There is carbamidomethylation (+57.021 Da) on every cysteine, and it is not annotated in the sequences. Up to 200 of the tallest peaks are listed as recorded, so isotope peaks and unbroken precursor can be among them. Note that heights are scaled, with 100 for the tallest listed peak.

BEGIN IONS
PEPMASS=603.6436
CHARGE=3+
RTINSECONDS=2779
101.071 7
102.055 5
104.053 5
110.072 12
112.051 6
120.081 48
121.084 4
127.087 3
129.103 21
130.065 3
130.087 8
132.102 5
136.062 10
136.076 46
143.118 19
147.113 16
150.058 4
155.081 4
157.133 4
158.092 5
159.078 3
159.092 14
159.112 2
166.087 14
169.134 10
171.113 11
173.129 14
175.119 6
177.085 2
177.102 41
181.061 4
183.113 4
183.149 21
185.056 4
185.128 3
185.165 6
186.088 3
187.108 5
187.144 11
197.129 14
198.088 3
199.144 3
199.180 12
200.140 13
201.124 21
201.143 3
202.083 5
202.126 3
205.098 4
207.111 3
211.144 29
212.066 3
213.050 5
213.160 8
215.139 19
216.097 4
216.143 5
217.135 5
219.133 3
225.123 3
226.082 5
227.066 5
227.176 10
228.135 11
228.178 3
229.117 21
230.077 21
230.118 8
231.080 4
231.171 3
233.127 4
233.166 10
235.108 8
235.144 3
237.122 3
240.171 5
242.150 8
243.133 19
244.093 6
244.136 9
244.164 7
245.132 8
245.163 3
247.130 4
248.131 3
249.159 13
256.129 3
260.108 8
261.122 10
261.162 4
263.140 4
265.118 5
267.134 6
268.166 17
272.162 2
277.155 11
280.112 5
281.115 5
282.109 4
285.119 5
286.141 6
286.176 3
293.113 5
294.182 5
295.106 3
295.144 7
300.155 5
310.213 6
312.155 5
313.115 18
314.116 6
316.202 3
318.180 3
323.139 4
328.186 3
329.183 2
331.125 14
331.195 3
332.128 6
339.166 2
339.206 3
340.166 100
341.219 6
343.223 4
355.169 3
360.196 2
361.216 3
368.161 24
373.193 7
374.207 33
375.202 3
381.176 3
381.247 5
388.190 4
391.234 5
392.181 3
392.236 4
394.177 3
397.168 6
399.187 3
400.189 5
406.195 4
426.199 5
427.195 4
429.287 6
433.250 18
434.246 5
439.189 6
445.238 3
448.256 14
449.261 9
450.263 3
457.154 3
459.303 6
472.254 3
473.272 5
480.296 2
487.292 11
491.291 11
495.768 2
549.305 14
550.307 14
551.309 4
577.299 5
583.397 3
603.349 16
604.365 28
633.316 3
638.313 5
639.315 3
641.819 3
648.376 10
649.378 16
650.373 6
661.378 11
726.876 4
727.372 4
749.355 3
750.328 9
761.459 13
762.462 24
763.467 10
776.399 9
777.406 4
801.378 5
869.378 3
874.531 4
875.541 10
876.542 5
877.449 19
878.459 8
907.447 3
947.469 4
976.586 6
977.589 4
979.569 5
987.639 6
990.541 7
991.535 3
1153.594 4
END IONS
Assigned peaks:
  147.113 y1+ +K
  294.182 y2+ +F
  448.256 y4+ +PG
  661.378 y6+ +GR
  331.195 y6++
  776.399 y7+ +D
  877.449 y8+ +T
  990.541 y9+ +L
  495.768 y9++
  1153.594 y10+ +Y
  577.299 y10++
  641.819 y11++ +E
  726.876 y13++ +GL
  244.093 b2+ +QD
  129.103 y1-H2O+
  130.087 y1-NH3+
  277.155 y2-NH3+
  633.316 y11-NH3++
  226.082 b2-H2O+
  227.066 b2-NH3+
  339.166 b3-H2O+
  397.168 b4-NH3+
  638.313 b6-H2O+
  801.378 b7-H2O+
  101.071 a1+
  216.097 a2+
  329.183 a3+
  102.055 E immonium
  120.081 F immonium
  136.076 Y immonium
  121.084 F immonium M+1
  449.261 y4+ M+1
  450.263 y4+ M+2
  639.315 b6-H2O+ M+1
  727.372 y13++ M+1
  777.406 y7+ M+1
  878.459 y8+ M+1
Best match: QDIGLEYLTDGRPGFK (confidence 99%)
Modifications: none
Molecular formula: C81H125N21O26
Precursor error: -0.8 ppm
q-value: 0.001
Taxon: Saccharomyces cerevisiae
Neutral mass: 1807.909 Da
Residues whose order the peaks leave open: Q1-D2, G4-L5, G11-R12, P13-G14

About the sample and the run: The sample material stems from Saccharomyces cerevisiae. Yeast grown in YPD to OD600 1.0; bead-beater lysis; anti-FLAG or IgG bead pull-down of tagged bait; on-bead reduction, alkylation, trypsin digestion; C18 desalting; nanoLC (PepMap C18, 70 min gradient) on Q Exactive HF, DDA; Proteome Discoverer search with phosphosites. Recorded for this sample: material: affinity-purified protein complexes from cell lysate; medium: YPD rich medium; time: grown to OD600 1.0; extract: anti-FLAG or IgG bead affinity purification, on-bead trypsin digest. Cleavage enzyme: trypsin. Measured on Q Exactive HF (HCD).